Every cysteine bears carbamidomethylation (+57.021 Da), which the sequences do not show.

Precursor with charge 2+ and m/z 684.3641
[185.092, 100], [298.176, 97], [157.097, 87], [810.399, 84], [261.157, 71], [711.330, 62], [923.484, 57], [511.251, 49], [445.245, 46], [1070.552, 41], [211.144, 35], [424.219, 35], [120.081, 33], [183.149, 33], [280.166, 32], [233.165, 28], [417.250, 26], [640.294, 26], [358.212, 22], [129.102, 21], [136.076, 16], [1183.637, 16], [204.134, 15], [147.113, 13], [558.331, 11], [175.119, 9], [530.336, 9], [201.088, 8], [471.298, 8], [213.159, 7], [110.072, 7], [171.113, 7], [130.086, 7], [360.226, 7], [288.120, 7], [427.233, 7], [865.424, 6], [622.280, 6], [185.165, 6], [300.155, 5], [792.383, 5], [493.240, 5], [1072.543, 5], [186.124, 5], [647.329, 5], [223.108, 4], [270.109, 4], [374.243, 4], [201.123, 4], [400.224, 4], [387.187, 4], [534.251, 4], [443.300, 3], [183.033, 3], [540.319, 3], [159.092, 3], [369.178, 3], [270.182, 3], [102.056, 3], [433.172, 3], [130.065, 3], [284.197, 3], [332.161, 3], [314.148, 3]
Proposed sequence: SPLFIVAESYGGK
Reliability: almost certain
Elemental formula: C64H98N14O19
Calculated monoisotopic mass: 1366.7133 Da
Precursor error: +0.3 ppm
Cleavages seen: 11 of 12
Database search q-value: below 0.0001
Observed mass: 1366.714 Da
Assignments: imm. E 102.056 | imm. F 120.081 | y1-H2O 129.102 | y1-NH3 130.086 | imm. Y 136.076 | y1 147.113 | a2 157.097 | int(VA) 171.113 | int(PL-CO) 183.149 | b2 185.092 | int(IV-CO) 185.165 | y2-H2O 186.124 | int(AE) 201.088 | y2 204.134 | int(PL) 211.144 | int(IV) 213.159 | y3 261.157 | int(AES-H2O) 270.109 | a3 270.182 | b3-H2O 280.166 | int(IVA) 284.197 | int(AES) 288.120 | b3 298.176 | int(VAE) 300.155 | int(PLF) 358.212 | int(FIV) 360.226 | int(LFI) 374.243 | int(VAES) 387.187 | a4 417.250 | y4 424.219 | b4-H2O 427.233 | b4 445.245 | int(PLFI) 471.298 | y5-H2O 493.240 | y5 511.251 | a5 530.336 | b5-H2O 540.319 | b5 558.331 | y6-H2O 622.280 | y6 640.294 | y7 711.330 | y8-H2O 792.383 | y8 810.399 | y9 923.484 | y10 1070.552 | y11 1183.637

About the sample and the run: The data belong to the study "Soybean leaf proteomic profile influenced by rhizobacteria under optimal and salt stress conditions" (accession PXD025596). Source organism: Glycine max. Enzyme: trypsin. Spectrometer: Q Exactive HF.